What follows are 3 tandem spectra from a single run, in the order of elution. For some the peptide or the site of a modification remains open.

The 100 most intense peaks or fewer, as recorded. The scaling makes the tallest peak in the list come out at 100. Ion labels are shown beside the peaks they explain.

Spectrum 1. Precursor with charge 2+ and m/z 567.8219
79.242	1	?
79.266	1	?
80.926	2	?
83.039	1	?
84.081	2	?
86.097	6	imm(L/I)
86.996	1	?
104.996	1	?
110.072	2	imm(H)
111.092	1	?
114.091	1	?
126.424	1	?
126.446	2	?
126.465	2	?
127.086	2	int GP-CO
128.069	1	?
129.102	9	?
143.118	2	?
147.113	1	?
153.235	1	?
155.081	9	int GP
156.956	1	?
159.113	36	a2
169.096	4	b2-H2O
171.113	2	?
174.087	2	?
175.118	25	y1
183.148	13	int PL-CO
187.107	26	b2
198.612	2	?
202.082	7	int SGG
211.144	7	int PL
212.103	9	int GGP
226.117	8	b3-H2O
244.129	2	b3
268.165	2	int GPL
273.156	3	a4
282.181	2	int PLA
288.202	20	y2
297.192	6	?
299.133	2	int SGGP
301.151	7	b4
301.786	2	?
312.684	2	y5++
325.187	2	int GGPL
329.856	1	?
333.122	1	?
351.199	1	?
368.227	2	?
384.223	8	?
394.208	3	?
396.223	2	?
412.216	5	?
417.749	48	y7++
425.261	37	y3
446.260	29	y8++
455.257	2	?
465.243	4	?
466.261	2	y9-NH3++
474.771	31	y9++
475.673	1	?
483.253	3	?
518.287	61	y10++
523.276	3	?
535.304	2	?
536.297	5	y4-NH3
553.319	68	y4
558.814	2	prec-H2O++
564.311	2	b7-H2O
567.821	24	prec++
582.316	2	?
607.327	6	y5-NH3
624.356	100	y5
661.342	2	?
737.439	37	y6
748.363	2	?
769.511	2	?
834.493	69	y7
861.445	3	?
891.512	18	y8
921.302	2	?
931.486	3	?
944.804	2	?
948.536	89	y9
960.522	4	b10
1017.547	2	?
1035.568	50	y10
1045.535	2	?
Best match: VSGGPLAQHLR, confident

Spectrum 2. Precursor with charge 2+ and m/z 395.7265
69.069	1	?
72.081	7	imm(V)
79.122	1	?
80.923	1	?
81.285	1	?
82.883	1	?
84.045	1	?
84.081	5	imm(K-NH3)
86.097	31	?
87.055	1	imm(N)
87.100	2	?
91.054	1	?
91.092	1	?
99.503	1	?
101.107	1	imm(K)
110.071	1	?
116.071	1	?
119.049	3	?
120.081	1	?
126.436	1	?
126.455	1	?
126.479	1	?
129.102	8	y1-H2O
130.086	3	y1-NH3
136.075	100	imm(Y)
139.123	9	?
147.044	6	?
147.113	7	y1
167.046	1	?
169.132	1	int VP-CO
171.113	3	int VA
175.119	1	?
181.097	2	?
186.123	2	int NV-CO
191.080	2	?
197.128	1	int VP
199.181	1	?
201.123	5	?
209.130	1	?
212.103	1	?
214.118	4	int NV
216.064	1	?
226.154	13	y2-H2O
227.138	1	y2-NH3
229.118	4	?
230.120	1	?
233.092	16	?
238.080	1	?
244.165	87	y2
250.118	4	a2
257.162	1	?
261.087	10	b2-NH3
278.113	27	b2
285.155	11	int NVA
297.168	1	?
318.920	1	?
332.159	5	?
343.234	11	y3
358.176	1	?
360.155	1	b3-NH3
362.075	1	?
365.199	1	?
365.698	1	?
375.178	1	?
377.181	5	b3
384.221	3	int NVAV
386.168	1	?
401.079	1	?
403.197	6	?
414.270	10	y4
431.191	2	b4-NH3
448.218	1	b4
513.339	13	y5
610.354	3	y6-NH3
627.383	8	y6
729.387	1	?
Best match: YNVAVPK, confident

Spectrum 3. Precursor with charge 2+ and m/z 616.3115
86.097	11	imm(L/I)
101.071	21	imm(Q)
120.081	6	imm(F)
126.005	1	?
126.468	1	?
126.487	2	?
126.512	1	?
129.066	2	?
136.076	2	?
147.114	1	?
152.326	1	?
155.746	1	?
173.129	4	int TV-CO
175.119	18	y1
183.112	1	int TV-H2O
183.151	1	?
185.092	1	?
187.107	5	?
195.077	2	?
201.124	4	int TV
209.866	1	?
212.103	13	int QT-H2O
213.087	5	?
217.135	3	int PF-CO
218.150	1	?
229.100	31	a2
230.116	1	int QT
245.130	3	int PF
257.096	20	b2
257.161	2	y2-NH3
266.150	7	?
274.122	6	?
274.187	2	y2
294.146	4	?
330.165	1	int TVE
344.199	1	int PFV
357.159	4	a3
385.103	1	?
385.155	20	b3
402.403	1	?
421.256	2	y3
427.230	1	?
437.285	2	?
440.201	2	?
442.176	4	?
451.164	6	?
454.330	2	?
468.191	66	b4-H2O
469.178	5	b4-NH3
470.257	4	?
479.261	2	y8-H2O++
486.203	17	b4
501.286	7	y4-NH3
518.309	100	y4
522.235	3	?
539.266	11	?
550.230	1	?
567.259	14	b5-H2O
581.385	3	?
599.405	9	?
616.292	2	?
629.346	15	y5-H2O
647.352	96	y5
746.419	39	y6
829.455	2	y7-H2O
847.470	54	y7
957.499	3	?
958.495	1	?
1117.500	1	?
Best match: C[+39.9949]LQTVEPFVR, leaning

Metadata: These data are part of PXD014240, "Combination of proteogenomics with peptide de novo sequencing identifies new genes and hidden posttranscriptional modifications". The biological source of the sample is Sordaria macrospora. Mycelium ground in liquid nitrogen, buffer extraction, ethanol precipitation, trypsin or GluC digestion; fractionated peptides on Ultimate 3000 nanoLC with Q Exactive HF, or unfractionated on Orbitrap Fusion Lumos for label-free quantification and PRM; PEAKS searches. Protease: trypsin.